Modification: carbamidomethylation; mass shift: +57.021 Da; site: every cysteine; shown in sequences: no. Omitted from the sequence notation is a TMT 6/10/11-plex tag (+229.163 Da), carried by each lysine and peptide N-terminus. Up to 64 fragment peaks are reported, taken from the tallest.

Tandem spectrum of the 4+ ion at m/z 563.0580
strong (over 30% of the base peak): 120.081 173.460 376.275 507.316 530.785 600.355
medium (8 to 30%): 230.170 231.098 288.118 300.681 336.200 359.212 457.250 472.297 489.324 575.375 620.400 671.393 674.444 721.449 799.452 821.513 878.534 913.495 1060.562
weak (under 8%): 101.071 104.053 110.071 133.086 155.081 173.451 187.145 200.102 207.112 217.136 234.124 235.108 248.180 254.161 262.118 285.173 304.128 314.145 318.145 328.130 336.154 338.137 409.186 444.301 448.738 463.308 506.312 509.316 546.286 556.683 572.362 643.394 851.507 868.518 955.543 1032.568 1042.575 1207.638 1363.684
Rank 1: EIQAQNFFSSFTLMK, probability 99%
PTMs: only the fixed ones; Theoretical neutral mass: 2248.1968 Da; Precursor mass error: +2.7 ppm; Matched intensity: 64%; Backbone bonds with an ion: 14 of 14; Protein: N-acetyl-D-glucosamine kinase (NAGK, Q9UJ70); Location: 292-306; Taxon: Homo sapiens; Stretches of unproven order: none
Peak annotations: y1 at 376.275 | y2 at 507.316 | y2^2 at 254.161 | y3 at 620.400 | y4 at 721.449 | y5 at 868.518 | y6 at 955.543 | y7 at 1042.575 | b1 at 359.212 | b2 at 472.297 | b3 at 600.355 | b4 at 671.393 | b5 at 799.452 | b6 at 913.495 | b7 at 1060.562 | b8 at 1207.638 | b10-H2O at 1363.684 | a2 at 444.301 | a3 at 572.362 | a4 at 643.394 | a7 at 1032.568 | int. QA at 200.102 | int. FS-CO at 207.112 | int. NF-CO at 234.124 | int. FS at 235.108 | int. NF at 262.118 | int. AQN at 314.145 | int. SFT-H2O at 318.145 | int. SFT at 336.154 | int. NFF at 409.186 | Imm-Q at 101.071 | Imm-M at 104.053 | Imm-F at 120.081 | tag ion at 230.170

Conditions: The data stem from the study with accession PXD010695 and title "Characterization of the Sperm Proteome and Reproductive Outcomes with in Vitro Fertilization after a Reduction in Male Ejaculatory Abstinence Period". The sample under study is from Homo sapiens. Experimental condition: material: sperm from semen; clinical group: normal. Digest: trypsin. Acquired on Orbitrap Fusion with HCD.